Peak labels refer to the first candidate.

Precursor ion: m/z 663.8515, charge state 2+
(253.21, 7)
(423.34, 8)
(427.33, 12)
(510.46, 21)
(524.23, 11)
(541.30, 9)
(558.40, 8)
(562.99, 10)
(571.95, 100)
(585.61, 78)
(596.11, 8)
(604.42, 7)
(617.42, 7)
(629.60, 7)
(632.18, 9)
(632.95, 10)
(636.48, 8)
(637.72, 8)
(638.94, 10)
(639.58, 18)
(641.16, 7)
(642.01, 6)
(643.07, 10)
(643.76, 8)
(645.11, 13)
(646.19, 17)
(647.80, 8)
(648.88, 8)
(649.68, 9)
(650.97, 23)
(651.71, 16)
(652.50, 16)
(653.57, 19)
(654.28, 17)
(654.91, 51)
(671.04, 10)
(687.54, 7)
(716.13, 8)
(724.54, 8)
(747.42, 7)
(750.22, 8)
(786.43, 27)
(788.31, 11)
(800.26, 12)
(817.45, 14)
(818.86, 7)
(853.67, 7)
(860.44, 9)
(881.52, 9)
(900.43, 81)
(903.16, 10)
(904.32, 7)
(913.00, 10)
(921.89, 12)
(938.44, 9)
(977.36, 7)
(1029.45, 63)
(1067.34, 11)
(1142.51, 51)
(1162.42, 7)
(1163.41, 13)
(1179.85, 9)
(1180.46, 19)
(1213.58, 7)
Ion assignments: 423.34 y3 +YIK; 510.46 y4 +S; 639.58 y5 +E; 786.43 y6 +F; 900.43 y7 +N; 1029.45 y8 +E; 1142.51 y9 +L; 571.95 y9 2+; 1213.58 y10 +A; 427.33 b4; 541.30 b5 +N; 817.45 b7 +FE; 1067.34 b9 +SY; 1180.46 b10 +I; 524.23 b5-NH3; 800.26 b7-NH3; 1162.42 b10-H2O; 654.91 precursor-H2O 2+
Rank 1: LALENFESYIK [very strong, 99%]
PTMs: none | Chemical formula: C62H95N13O19 | Error: +1.3 ppm | Bonds covered: 10 of 10 | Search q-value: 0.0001 | Precursor neutral mass: 1325.688 Da | Residues the ladder does not order: none

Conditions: Species in the dataset: Bathymodiolus thermophilus and Bathymodiolus azoricus. Experimental condition: material: gill tissue. The sample was digested using trypsin. Low-resolution MS/MS; allow 0.5 m/z on fragment masses.